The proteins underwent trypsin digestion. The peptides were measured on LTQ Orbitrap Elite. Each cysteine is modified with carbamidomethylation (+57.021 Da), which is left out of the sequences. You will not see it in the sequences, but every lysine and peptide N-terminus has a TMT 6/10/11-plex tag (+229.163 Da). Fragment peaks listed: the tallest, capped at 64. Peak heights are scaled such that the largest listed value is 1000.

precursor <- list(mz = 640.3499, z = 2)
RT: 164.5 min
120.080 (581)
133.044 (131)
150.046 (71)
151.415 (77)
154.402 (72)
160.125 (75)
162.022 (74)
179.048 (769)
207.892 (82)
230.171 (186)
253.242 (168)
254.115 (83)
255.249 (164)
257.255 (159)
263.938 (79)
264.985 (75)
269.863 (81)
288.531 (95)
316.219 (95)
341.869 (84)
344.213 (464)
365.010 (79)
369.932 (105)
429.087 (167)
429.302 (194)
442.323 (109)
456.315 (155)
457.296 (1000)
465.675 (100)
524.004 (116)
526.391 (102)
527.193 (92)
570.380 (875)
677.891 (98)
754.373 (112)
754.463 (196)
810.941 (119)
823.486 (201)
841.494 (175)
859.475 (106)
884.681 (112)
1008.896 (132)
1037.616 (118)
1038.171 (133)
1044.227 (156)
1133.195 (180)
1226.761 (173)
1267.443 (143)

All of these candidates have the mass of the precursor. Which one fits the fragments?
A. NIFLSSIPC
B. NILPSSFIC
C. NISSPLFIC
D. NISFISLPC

Final answer: B, NILPSSFIC. Per candidate, the matched b and y ions number 3 for A, 6 for B, 4 for C and 3 for D.

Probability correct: 99%
Annotation:
y1 +C	179.048
b1 +N	344.213
b2 +I	457.296
b3 +L	570.380
b5 +PS	754.463
b6 +S	841.494
b6-H2O	823.486
a1	316.219
a2	429.302
imm. F	120.080
imm. C(cam)	133.044
tag ion	230.171